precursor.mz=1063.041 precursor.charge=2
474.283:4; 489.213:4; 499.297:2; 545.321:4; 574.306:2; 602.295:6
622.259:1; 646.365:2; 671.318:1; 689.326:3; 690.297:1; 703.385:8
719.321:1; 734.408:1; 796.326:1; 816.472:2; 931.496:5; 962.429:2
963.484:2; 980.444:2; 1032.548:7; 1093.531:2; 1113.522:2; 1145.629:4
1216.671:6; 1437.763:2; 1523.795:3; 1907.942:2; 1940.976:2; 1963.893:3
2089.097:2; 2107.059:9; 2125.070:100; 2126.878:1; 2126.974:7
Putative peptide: LSC[+57.0215]QISGYALTDLGTAWIR (almost certain)
Modifications: carbamidomethylation on C3 | Theoretical neutral mass: 2124.0674 Da | Share of listed intensity explained: 81% | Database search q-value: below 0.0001
Peak identities: 474.283 = y3, 489.213 = b4, 545.321 = y4, 602.295 = b5, 646.365 = y5, 671.318 = b6-18, 689.326 = b6, 703.385 = y6, 816.472 = y7, 931.496 = y8, 962.429 = b9-18, 980.444 = b9, 1032.548 = y9, 1093.531 = b10, 1145.629 = y10, 1216.671 = y11, 1523.795 = y14, 1907.942 = y17-17, 2125.070 = precursor

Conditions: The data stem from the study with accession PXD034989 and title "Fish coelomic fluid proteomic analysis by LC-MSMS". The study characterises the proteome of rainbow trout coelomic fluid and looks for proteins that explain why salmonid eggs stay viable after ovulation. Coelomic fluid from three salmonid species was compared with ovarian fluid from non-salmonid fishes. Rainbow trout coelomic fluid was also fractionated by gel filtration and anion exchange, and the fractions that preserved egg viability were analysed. The proteins had been digested by trypsin. Source instrument: timsTOF Pro.